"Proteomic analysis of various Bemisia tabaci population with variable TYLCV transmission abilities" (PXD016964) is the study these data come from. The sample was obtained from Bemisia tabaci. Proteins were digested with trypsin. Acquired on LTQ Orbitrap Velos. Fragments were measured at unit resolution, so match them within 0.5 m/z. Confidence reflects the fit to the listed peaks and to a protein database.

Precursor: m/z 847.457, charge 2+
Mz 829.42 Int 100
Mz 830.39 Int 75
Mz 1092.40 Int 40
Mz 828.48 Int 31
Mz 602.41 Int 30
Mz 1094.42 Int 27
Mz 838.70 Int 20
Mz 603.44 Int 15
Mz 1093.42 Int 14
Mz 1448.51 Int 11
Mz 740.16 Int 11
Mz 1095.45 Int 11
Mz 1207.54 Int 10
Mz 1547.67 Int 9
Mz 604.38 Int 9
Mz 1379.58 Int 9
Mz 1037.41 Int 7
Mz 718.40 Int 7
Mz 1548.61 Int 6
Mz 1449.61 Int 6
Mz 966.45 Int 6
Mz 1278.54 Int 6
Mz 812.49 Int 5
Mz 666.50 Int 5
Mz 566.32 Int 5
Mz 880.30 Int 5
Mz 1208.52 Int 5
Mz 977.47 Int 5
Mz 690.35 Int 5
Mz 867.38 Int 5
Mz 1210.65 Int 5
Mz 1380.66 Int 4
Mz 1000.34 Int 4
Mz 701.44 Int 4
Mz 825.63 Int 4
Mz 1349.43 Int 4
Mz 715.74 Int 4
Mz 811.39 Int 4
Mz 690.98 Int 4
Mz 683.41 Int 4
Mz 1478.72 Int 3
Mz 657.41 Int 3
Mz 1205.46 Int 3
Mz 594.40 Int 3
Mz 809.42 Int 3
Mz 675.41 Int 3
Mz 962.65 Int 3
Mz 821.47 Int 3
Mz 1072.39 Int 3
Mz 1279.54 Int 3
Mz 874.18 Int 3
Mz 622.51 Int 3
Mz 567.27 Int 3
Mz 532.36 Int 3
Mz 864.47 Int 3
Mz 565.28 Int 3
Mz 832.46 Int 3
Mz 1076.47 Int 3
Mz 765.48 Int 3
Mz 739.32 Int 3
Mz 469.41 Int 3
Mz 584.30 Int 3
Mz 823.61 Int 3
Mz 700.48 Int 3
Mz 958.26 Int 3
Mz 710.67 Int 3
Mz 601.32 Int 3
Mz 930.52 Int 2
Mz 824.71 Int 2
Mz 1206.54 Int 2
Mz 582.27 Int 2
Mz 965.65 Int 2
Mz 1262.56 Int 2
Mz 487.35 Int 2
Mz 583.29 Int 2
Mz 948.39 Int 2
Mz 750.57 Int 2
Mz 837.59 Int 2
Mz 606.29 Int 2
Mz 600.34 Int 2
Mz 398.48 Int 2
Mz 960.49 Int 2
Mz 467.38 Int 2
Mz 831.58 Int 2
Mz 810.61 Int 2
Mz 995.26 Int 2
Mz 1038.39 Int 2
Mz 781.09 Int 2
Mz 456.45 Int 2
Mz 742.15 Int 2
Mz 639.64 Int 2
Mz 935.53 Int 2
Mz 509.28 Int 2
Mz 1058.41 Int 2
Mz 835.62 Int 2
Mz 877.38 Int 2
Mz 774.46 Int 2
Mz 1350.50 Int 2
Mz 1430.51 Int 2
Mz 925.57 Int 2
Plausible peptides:
1. SQVTALGAVQDLGSVVK with a sodium ion in place of a proton (+21.982 Da) (unlocalised) (90%)
Interpreted peaks: 582.27 -> b6-H2O; 584.30 -> y6-H2O; 600.34 -> b6; 602.41 -> y6; 603.44 -> y6 13C; 739.32 -> y7; 740.16 -> y15^2+; 809.42 -> b9-H2O; 867.38 -> y8; 948.39 -> y9-H2O; 966.45 -> y9; 1037.41 -> y10; 1038.39 -> y10 13C; 1076.47 -> y11-H2O; 1092.40 -> b11; 1093.42 -> b11 13C; 1094.42 -> y11; 1095.45 -> y11 13C; 1205.46 -> b12; 1206.54 -> b12 13C; 1207.54 -> y12; 1208.52 -> y12 13C; 1262.56 -> b13; 1278.54 -> y13; 1279.54 -> y13 13C; 1379.58 -> y14; 1380.66 -> y14 13C; 1430.51 -> b15-H2O; 1448.51 -> b15; 1449.61 -> b15 13C; 1478.72 -> y15; 1547.67 -> b16; 1548.61 -> b16 13C